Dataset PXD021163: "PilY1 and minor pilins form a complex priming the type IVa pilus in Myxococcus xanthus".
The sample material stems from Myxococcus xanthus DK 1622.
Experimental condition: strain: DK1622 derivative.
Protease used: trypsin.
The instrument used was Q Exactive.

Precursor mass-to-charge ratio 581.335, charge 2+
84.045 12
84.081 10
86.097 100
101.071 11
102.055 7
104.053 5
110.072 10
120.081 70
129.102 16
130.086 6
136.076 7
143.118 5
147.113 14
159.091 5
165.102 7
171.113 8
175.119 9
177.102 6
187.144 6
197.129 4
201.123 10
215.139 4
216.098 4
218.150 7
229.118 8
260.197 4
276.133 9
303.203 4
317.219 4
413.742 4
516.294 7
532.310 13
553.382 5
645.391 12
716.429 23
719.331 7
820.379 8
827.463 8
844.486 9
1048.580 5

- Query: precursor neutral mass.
  First m/z − 1.00728, then × 2: 1160.655 Da.

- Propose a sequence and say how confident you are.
  LGFQALSQVAK (confidence 0.99)

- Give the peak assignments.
  147.11 [y1], 218.15 [y2], 317.22 [y3], 532.31 [y5], 645.39 [y6], 716.43 [y7], 844.49 [y8], 1048.58 [y10], 171.11 [b2], 129.10 [y1-H2O], 130.09 [y1-NH3], 201.12 [y2-NH3], 827.46 [y8-NH3], 413.74 [y8-H2O²⁺], 143.12 [a2], 216.10 [int(SQ)], 276.13 [int(FQ)], 84.05 [imm(Q-NH3)], 84.08 [imm(K-NH3)], 86.10 [imm(L/I)], 101.07 [imm(Q)], 120.08 [imm(F)]

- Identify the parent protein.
  Acetyltransferase, GNAT family (MXAN_4417, Q1D435), residues 248 to 258.